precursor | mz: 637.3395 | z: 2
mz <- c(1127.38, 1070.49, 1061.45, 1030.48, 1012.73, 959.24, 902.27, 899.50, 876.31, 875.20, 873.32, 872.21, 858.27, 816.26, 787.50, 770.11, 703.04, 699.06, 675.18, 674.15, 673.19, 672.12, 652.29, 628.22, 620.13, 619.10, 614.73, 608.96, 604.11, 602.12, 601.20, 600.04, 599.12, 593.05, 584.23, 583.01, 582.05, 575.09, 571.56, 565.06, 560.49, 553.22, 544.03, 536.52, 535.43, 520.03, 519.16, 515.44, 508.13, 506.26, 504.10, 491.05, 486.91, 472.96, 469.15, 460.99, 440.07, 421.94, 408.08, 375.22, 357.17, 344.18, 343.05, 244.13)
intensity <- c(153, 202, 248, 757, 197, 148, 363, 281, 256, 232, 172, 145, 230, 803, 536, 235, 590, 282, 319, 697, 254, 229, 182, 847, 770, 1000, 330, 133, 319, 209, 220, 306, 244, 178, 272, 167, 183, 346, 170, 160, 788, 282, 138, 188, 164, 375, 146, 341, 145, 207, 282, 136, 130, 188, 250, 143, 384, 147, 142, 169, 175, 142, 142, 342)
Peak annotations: y_3 = 375.22, y_4 = 504.10, y_5 = 575.09, y_6 = 674.15, y_7 = 787.50, y_8 = 858.27, y_9 = 959.24, y_10 = 1030.48, b_2 = 244.13, b_5 = 486.91, b_6 = 600.04, b_7 = 699.06, b_8 = 770.11, b_5-H2O = 469.15, b_6-H2O = 582.05, p-H2O²⁺ = 628.22, y_6+i = 675.18
Peptide call: DQATAIVAETVR (secure)
Modified residues: none
Precursor error: -2.3 ppm
Cleavages seen: 8 of 11
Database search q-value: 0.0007

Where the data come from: The enzyme used for digestion was trypsin. Note that the data were acquired on Orbitrap Fusion Lumos with CID fragmentation. The fragment scans are low resolution (about ±0.5 m/z).